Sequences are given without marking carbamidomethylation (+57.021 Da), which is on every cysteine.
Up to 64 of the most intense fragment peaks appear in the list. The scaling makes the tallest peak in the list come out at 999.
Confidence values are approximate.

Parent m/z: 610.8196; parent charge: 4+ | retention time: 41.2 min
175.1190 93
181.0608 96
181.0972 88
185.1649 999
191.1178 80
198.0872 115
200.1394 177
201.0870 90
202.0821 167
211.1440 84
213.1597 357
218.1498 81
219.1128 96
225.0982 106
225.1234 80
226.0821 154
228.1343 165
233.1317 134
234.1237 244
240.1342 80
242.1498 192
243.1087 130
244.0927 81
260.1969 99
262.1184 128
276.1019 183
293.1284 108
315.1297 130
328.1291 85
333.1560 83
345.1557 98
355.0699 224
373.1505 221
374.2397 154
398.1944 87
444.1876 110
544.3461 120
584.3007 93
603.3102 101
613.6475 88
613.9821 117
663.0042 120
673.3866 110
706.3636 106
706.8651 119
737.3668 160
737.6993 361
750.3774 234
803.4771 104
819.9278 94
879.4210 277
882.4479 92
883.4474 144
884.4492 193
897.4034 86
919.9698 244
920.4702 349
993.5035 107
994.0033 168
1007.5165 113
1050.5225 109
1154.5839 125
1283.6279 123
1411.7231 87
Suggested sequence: VLQNFAENIKEFKEFNDNLK, 99%
Calculated monoisotopic mass: 2439.2434 Da; Precursor mass error: +2.4 ppm; Share of listed intensity explained: 47%; Cleavages seen: 15 of 19; Neutral mass: 2439.249 Da
Assignments:
260.1969: y2
374.2397: y3
603.3102: y5
750.3774: y6
879.4210: y7
1007.5165: y8
1154.5839: y9
1283.6279: y10
1411.7231: y11
706.3636: y11^2+
819.9278: y13^2+
884.4492: y14^2+
919.9698: y15^2+
613.6475: y15^3+
993.5035: y16^2+
1050.5225: y17^2+
213.1597: b2
185.1649: a2
315.1297: int AEN
333.1560: int NFA
613.9821: y15^3+ isotope
706.8651: y11^2+ isotope
920.4702: y15^2+ isotope
994.0033: y16^2+ isotope

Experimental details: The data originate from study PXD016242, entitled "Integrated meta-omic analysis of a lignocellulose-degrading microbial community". Experimental condition: organism: SEM1b microbial consortium (Ruminiclostridium thermocellum, Coprothermobacter proteolyticus, Methanothermobacter thermautotrophicus and others); material: cells from culture; medium: spruce cellulose medium; time: 23 h. enzyme=trypsin. Mass spectrometer: Q Exactive. Fragmentation method: HCD.